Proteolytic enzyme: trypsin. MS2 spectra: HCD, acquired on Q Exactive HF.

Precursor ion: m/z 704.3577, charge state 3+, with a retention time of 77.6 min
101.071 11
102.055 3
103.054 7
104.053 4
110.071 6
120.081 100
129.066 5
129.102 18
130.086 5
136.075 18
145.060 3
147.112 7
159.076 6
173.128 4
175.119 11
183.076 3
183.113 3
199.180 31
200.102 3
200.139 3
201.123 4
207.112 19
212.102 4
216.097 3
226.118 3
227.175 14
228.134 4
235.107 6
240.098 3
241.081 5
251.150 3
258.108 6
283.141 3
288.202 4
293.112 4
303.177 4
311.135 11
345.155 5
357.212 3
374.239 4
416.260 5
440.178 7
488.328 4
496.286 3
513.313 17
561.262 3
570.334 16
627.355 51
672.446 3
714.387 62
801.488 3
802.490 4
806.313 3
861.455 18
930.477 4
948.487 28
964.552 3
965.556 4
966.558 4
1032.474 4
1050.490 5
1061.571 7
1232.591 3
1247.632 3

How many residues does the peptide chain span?
Residues: 22.

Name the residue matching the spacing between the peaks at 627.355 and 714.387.
Between the peaks lies a gap of 87.032, matching serine (S), for which the residue mass is 87.032.

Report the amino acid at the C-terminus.
R, arginine.

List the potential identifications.
LIFGGTMGSN[Deamidated]ALSFSGGPGALR
Reliability: probable, 95%

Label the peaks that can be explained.
101.071 int(GA-CO), 104.053 imm M, 120.081 imm F, 129.066 int(GA), 145.060 int(GS), 159.076 int(GT), 173.128 int(LS-CO), 175.119 y1, 183.113 int(LS-H2O), 199.180 a2, 201.123 int(LS), 207.112 int(SF-CO), 212.102 int(GGP), 216.097 int(GGT), 226.118 int(PGA), 227.175 b2, 235.107 int(SF), 283.141 int(GPGA), 288.202 y2, 374.239 b3, 416.260 y4, 496.286 y5-NH3, 513.313 y5, 570.334 y6, 627.355 y7, 714.387 y8, 861.455 y9, 930.477 y10-H2O, 948.487 y10, 1032.474 b11-H2O, 1050.490 b11, 1061.571 y11, 1232.591 b13-H2O, 1247.632 y13

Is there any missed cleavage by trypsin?
No, none.

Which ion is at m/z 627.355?
m/z 627.355 is y7: the last 7 residues (GGPGALR), charge 1+.

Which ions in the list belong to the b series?
b2, b3 and b11.